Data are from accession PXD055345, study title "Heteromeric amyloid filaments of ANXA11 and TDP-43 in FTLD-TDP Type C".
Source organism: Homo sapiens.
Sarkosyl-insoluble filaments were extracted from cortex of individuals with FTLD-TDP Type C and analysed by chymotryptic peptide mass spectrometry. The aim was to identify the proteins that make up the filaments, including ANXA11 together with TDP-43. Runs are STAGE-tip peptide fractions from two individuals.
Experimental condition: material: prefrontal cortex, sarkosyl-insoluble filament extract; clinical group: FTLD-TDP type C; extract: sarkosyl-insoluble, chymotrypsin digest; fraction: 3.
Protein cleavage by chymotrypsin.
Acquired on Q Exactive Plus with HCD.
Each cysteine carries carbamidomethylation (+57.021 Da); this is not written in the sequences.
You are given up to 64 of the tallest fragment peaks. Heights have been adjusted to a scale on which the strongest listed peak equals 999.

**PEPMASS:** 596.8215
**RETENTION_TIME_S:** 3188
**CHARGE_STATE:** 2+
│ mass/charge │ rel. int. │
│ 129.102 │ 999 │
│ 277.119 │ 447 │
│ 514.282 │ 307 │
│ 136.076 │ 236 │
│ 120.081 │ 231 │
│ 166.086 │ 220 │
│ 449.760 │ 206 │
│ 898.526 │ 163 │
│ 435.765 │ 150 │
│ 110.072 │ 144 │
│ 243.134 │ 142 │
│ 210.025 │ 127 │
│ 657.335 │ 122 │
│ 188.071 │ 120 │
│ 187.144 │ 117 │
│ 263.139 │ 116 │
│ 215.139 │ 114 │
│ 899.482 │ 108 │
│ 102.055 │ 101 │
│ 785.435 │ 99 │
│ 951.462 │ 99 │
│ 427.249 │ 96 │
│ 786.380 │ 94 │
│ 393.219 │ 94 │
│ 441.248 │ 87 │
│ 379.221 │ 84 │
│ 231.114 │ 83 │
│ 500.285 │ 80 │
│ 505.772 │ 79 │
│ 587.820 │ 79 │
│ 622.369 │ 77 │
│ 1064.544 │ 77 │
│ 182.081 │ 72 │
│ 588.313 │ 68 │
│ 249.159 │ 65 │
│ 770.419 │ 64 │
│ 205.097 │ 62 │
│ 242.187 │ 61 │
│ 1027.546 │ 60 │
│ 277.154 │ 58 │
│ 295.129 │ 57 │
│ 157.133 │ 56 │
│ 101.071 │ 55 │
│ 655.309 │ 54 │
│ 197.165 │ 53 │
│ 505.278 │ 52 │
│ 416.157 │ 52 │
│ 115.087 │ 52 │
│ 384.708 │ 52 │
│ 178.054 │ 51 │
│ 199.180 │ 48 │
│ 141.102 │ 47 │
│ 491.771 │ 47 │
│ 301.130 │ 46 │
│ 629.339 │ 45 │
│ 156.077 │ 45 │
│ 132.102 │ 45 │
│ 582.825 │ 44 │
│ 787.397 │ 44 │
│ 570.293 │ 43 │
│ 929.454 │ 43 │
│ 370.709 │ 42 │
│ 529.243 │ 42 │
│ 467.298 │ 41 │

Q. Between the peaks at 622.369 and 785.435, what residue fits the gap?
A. The two peaks differ by 163.066; this matches tyrosine (Y), residue mass 163.063.

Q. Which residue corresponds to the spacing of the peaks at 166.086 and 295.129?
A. The distance between the peaks is 129.043, which fits the residue mass of glutamate (E), 129.043.

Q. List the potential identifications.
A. KLKDHYLEF - 99%

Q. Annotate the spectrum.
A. 102.055: immonium E, 110.072: immonium H, 120.081: immonium F, 136.076: immonium Y, 166.086: y1, 215.139: internal LE-CO, 242.187: b2, 243.134: internal LE, 249.159: internal YL-CO, 277.119: y2-H2O, 277.154: internal YL, 295.129: y2, 301.130: internal HY, 384.708: b6-NH3 2+, 393.219: b6 2+, 416.157: internal DHY, 441.248: b7-NH3 2+, 449.760: b7 2+, 467.298: b4-H2O, 505.278: b8-H2O 2+, 505.772: b8-NH3 2+, 514.282: b8 2+, 529.243: internal DHYL, 587.820: parent-H2O 2+, 588.313: parent-NH3 2+, 622.369: b5, 785.435: b6, 898.526: b7, 951.462: y7, 1027.546: b8, 1064.544: y8